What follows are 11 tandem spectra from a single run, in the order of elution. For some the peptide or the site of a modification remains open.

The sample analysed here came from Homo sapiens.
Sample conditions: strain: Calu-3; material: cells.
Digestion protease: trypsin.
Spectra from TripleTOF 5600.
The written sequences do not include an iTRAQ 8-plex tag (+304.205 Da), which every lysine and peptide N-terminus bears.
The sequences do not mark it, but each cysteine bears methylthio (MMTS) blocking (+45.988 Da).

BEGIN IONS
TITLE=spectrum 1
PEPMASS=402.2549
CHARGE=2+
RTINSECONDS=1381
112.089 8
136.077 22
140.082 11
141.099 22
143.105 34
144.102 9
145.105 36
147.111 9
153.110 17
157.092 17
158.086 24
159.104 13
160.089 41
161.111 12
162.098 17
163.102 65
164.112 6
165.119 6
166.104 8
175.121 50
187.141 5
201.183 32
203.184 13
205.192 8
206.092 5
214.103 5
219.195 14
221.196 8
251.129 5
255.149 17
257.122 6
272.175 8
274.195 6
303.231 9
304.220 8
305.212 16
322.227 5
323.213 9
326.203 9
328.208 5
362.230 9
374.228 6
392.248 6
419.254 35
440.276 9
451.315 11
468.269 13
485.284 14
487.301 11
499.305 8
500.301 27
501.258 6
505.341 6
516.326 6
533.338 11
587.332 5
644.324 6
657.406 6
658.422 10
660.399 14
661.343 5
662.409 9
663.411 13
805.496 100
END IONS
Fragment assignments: no ion series assigned
Assignment: unassigned

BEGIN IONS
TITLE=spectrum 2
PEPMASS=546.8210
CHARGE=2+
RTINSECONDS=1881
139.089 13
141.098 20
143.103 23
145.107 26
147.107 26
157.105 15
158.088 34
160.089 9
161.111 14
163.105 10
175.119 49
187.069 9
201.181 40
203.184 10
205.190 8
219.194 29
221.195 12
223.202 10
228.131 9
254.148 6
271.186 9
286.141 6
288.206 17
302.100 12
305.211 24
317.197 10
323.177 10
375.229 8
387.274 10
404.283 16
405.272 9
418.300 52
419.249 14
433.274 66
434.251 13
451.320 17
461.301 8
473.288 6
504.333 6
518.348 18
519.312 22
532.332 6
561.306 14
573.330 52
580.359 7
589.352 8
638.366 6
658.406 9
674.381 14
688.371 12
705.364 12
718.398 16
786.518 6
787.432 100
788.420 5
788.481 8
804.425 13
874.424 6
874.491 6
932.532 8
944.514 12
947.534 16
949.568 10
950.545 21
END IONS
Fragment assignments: y1 +R (175.119), y3 +LS (375.229), y5 +GE (561.306), y6 +L (674.381), b1 +N (419.249), b2 +L (532.332), b3 +G (589.352), b4 +E (718.398), y1-H2O (157.105), y1-NH3 (158.088), a2 (504.333), intact tag (305.211)
Assignment: NLGELSR
Match confidence: 0.60

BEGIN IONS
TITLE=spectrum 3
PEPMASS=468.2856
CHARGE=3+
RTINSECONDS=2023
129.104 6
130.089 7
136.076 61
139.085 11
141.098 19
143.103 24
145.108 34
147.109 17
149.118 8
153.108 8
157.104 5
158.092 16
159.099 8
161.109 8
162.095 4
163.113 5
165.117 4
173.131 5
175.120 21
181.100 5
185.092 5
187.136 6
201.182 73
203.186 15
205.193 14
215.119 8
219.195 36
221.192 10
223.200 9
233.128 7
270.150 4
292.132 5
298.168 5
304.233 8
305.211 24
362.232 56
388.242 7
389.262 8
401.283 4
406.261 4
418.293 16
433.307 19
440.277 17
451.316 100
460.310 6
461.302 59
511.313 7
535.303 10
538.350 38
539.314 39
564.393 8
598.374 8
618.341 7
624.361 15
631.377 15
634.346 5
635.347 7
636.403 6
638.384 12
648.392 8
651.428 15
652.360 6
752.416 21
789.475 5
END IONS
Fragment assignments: y1 +K (451.316), y2 +S (538.350), y3 +I (651.428), b1 +G (362.232), b2 +V (461.302), b3 +Y (624.361), b4 +Q (752.416), a2 (433.307), imm(Y) (136.076), intact tag (305.211)
Assignment: GVYQISK
Match confidence: 0.85
Monoisotopic mass: 1401.8441 Da; Precursor mass error: -6.5 ppm; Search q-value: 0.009; Order not fixed by the main ion series: none

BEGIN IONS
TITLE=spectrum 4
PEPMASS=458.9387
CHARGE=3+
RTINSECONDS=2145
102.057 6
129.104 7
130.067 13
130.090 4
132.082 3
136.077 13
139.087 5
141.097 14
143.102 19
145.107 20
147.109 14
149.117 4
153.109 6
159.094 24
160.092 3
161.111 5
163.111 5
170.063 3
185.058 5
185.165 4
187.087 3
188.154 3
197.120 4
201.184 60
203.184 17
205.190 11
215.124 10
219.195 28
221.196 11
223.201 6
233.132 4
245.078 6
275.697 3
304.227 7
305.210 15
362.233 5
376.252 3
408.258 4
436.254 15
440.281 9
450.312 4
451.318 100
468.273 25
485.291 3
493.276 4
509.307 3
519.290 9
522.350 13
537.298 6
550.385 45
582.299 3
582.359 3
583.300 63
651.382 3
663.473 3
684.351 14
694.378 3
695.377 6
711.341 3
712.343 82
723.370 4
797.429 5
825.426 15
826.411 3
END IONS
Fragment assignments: y1 +K (451.318), y2 +M (582.359), b1 +G (362.233), b2 +F (509.307), b4 +QG (694.378), intact tag (305.210)
Assignment: GFQGVMK
Match confidence: 0.35

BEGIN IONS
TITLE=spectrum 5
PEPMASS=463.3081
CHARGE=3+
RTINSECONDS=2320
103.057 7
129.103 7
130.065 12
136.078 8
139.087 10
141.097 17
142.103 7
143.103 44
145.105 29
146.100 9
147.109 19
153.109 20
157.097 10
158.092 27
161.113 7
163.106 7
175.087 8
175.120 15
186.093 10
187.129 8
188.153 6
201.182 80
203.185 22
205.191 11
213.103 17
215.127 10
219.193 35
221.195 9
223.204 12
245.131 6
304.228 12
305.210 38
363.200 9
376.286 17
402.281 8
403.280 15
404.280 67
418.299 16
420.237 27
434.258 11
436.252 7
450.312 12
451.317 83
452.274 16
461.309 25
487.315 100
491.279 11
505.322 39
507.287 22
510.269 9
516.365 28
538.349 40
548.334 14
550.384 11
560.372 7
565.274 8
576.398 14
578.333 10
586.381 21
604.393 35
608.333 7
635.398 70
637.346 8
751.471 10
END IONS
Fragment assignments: no ion series assigned
Assignment: no peptide assigned

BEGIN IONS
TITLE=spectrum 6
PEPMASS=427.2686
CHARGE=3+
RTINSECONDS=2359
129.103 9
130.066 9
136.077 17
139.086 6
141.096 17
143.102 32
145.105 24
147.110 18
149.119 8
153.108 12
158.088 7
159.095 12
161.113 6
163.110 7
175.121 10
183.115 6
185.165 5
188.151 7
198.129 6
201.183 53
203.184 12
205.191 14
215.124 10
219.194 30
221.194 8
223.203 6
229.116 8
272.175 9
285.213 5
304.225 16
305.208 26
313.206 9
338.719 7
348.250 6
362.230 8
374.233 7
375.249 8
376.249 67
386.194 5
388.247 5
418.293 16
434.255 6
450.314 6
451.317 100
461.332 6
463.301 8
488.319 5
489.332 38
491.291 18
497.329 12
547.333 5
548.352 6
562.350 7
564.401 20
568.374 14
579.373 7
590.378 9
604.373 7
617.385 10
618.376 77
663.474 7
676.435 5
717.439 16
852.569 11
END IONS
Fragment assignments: no ion series assigned
Assignment: no peptide assigned

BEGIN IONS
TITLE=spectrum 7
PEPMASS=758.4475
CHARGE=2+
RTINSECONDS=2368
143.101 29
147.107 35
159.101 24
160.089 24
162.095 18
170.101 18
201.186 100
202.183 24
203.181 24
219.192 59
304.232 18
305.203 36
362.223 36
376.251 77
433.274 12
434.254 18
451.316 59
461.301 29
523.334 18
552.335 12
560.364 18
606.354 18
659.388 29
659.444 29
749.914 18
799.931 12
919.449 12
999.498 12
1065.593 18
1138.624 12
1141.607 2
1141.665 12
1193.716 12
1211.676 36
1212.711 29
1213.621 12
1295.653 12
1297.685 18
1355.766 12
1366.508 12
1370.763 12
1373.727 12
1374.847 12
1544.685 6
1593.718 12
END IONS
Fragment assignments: no ion series assigned
Assignment: no confident match

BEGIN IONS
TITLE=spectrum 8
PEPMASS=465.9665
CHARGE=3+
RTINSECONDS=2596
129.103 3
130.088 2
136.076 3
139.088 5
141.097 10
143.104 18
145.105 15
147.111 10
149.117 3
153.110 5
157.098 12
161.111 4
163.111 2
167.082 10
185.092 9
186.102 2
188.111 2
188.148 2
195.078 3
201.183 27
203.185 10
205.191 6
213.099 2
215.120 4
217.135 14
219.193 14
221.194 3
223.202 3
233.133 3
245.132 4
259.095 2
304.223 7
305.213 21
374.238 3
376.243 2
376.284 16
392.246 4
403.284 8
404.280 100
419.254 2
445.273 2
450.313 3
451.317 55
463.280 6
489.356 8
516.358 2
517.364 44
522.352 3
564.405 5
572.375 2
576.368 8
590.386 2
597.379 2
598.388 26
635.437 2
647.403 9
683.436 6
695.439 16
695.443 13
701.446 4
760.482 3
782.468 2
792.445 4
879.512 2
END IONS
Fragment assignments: y1 +K (451.317), y2 +F (598.388), y3 +P (695.439), y4 +S (782.468), y5 +P (879.512), b1 +V (404.280), b2 +I (517.364), b4 +PS (701.446), b4-H2O (683.436), a1 (376.284), int(PS-CO) (157.098), int(PS-H2O) (167.082), int(PS) (185.092), intact tag (305.213)
Assignment: VIPSPFK
Match confidence: 0.95
Monoisotopic mass: 1394.8747 Da; Precursor mass error: +2.1 ppm; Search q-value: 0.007; Order not fixed by the main ion series: none

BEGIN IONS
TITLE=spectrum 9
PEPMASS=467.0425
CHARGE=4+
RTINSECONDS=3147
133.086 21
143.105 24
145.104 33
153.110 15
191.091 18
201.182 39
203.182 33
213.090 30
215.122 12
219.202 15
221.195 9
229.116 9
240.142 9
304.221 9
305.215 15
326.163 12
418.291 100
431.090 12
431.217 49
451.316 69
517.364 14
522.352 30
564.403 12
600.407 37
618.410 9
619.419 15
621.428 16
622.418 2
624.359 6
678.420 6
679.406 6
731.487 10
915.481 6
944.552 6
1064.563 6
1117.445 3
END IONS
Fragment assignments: y1 +K (451.316), y2 +A (522.352), y3 +V (621.428), b1 +L (418.291), b2 +V (517.364), b3 +T (618.410), b4 +L (731.487), b3-H2O (600.407)
Assignment: LVTLPDITSVAK
Match confidence: 0.90
Monoisotopic mass: 1864.1495 Da; Precursor mass error: -4.6 ppm; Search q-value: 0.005; Order not fixed by the main ion series: P5-S9

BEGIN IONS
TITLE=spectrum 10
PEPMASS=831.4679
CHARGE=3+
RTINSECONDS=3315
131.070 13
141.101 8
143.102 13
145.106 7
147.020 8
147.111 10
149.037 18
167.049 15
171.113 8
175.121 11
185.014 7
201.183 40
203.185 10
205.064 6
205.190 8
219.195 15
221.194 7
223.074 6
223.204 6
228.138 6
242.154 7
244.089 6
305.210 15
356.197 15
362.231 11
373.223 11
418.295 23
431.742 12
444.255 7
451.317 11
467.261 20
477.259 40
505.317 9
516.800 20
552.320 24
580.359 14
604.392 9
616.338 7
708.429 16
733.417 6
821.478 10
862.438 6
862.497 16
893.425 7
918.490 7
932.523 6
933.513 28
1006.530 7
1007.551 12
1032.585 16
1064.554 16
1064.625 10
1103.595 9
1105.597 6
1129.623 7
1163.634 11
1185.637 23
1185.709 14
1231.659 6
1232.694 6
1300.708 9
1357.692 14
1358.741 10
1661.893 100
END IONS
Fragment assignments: no ion series assigned
Assignment: unidentified

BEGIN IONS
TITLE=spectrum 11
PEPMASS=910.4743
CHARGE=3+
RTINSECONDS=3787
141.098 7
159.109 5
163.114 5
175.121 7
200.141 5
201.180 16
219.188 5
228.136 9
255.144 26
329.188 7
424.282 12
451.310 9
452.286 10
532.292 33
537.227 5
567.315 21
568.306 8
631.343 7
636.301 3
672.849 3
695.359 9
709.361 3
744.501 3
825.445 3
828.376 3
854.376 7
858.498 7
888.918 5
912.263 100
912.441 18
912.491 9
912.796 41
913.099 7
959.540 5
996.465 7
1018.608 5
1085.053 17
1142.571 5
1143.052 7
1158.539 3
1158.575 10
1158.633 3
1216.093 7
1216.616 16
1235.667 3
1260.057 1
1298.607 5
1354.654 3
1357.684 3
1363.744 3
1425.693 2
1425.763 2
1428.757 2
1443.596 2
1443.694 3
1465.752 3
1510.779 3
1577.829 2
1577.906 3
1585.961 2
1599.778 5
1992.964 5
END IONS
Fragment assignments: no ion series assigned
Assignment: no confident match